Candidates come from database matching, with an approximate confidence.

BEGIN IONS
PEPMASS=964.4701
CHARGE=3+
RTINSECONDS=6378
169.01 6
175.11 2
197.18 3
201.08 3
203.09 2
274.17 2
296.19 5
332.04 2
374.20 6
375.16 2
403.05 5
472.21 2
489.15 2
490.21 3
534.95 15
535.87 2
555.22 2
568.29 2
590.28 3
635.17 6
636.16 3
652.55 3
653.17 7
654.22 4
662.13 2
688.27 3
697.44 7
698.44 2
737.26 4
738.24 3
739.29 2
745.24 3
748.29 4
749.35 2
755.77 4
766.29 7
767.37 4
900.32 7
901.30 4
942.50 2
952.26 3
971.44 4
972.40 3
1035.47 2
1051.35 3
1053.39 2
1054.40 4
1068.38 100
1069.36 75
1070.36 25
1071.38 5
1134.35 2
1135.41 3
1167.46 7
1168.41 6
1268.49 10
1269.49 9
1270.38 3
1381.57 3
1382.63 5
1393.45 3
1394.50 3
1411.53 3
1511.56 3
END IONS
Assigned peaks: 203.09 b2+ | 374.20 y3+ | 403.05 b4+ | 489.15 y4+ | 490.21 b5+ | 534.95 y9++ | 590.28 y5+ | 635.17 b6-H2O+ | 636.16 b6-H2O+ 13C | 653.17 b6+ | 654.22 b6+ 13C | 737.26 y6+ | 748.29 b7-H2O+ | 749.35 b7-H2O+ 13C | 755.77 b15++ | 766.29 b7+ | 900.32 y7+ | 901.30 y7+ 13C | 952.26 b9+ | 971.44 y8+ | 1051.35 y9-NH3+ | 1053.39 b10+ | 1068.38 y9+ | 1069.36 y9+ 13C | 1134.35 b11-H2O+ | 1167.46 y10+ | 1168.41 y10+ 13C | 1268.49 y11+ | 1269.49 y11+ 13C | 1381.57 y12+ | 1411.53 b14+
Ranking:
1. SDAESYLGETVTSAVITVPAYFTDAQR [99%]
Modifications: none | Elemental formula: C127H195N31O46 | Monoisotopic mass: 2890.3872 Da | Source protein: Chaperone protein DnaK (dnaK, D6GR87) | Protein positions: 101-127 | Neutral mass: 2890.388 Da | Residues the ladder does not order: S1-D2, A3-E4, G8-E9, V11-A14, A25-R27

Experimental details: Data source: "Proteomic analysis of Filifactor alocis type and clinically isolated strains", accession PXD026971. Species: Filifactor alocis. The sample: material: cells; medium: fastidious anaerobe agar; time: 3 days; extract: tryptic digest (PreOmics iST). The sample was digested using trypsin. Instrument: Orbitrap Fusion (fragmentation by HCD). Fragment tolerance: 0.5 m/z.